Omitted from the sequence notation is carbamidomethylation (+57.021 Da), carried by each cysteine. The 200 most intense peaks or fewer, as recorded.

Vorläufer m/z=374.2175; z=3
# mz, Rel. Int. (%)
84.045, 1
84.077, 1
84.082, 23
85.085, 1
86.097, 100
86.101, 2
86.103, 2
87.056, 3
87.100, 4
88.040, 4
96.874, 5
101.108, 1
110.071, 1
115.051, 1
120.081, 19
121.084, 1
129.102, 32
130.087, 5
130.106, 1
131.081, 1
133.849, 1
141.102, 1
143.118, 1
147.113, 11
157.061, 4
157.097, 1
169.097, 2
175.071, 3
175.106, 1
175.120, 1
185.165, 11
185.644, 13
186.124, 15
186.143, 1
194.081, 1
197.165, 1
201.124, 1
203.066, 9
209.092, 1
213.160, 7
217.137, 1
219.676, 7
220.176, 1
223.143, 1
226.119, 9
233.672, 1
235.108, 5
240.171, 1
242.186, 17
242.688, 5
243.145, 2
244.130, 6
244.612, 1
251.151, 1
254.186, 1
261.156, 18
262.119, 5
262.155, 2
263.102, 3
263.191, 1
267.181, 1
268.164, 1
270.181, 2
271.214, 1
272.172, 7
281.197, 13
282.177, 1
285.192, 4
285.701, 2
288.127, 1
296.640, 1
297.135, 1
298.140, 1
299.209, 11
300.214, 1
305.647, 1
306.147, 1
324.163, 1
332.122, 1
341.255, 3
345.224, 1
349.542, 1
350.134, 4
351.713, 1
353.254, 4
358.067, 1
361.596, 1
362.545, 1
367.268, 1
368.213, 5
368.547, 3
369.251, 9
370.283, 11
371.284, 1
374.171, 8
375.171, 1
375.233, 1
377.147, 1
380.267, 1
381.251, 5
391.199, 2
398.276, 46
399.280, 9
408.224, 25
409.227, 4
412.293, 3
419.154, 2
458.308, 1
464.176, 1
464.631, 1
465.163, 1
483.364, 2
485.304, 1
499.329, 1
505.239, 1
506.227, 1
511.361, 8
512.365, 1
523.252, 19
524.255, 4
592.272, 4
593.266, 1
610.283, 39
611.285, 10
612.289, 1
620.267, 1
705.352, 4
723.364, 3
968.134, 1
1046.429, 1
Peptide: GKLVLSDFNK
P(correct): 99%
Molecular formula: C51H85N13O15
Calculated mass: 1119.6288 Da
Share of listed intensity explained: 80%
Residues the ladder does not order: G1-K2
Ion assignments:
147.11  y1
261.16  y2
131.08  y2²⁺
408.22  y3
523.25  y4
610.28  y5
305.65  y5²⁺
723.36  y6
186.12  b2
299.21  b3
398.28  b4
511.36  b5
129.10  y1-H2O
130.09  y1-NH3
243.15  y2-H2O
244.13  y2-NH3
391.20  y3-NH3
505.24  y4-H2O
506.23  y4-NH3
592.27  y5-H2O
296.64  y5-H2O²⁺
297.14  y5-NH3²⁺
705.35  y6-H2O
169.10  b2-NH3
281.20  b3-H2O
141.10  b3-H2O²⁺
380.27  b4-H2O
381.25  b4-NH3
271.21  a3
370.28  a4
483.36  a5
368.21  p-H2O³⁺
175.07  int SD-CO
185.17  int LV-CO
201.12  int LS
203.07  int SD
213.16  int LV
235.11  int DF-CO
242.19  int KL
262.12  int FN
263.10  int DF
332.12  int SDF-H2O
341.26  int KLV
350.13  int SDF
377.15  int DFN
464.18  int SDFN
84.08  imm K-NH3
86.10  imm L/I
87.06  imm N
88.04  imm D
101.11  imm K
120.08  imm F
85.09  imm K-NH3 isotope
121.08  imm F isotope
130.11  y1-H2O isotope
300.21  b3 isotope
306.15  y5²⁺ isotope
368.55  p-H2O³⁺ isotope
371.28  a4 isotope
399.28  b4 isotope
409.23  y3 isotope
512.37  b5 isotope
524.26  y4 isotope
611.29  y5 isotope
612.29  y5 2nd isotope

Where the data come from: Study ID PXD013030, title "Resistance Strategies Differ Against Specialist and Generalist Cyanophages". Recorded for this sample: organism: Synechococcus; treatment: cyanophage infection. Protein cleavage by trypsin. Acquisition: HCD on Q Exactive.